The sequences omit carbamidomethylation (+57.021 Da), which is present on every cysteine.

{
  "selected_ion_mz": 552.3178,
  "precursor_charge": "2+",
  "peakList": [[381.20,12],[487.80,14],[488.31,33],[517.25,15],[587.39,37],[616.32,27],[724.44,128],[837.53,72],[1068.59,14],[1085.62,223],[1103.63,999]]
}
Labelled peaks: 488.31 y3 +VK(+86.04)R, 587.39 y4 +V, 724.44 y5 +H, 837.53 y6 +L, 487.80 y7^2 +H, 517.25 b4, 616.32 b5 +V, 1103.63 prec
Putative IDs:
1. EHLHVVK(+86.04)R (fairly high)
Modified residues: hydroxyisobutyrylation on K7
Elemental formula: C49H82N16O13
Precursor mass error: -3.3 ppm
Bond coverage: 5 of 7
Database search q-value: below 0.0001
Protein: Protein ERGIC-53 (Lman1, Q9D0F3)
Location: 448-455
Taxon: Mus musculus
Order taken from the database: V6-R8

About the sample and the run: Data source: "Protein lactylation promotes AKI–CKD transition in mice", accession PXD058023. Organism of origin: Mus musculus. Sample conditions: material: kidney. Protein cleavage by trypsin. Instrument of acquisition: timsTOF Pro. These are deconvoluted peaks, so an ion of higher charge, the precursor included, can appear at its 1+ m/z.